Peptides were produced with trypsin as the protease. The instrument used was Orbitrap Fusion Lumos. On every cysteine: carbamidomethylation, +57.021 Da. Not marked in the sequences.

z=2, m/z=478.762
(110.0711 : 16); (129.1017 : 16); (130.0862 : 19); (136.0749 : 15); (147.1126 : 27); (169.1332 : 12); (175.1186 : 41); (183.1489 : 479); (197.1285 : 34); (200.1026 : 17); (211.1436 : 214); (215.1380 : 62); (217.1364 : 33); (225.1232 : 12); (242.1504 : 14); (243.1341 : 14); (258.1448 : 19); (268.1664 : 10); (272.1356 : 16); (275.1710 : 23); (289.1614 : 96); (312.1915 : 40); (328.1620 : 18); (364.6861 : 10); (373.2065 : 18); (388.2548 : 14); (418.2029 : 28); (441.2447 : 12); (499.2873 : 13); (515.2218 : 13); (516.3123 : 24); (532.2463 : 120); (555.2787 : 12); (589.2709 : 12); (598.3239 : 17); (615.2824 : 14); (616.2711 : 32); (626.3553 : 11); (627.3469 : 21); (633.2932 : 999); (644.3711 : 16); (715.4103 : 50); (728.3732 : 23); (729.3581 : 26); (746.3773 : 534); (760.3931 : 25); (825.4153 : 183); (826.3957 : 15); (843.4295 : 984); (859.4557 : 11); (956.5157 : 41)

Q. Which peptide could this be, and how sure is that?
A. IPITNENR
ID confidence: high

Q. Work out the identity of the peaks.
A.
ion	m/z
y1	175.1186
a2	183.1489
int IT-H2O	197.1285
b2	211.1436
int IT	215.1380
y2-NH3	272.1356
y2	289.1614
int PIT	312.1915
y6-H2O^2	364.6861
y3	418.2029
y4-NH3	515.2218
y4	532.2463
int PITNE	555.2787
y5-H2O	615.2824
y5-NH3	616.2711
y5	633.2932
y6-H2O	728.3732
y6-NH3	729.3581
y6	746.3773
y7-H2O	825.4153
y7-NH3	826.3957
y7	843.4295
prec	956.5157

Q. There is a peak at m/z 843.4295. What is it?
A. mz=843.4295; ion=y7; description=the last 7 residues (PITNENR), charge 1+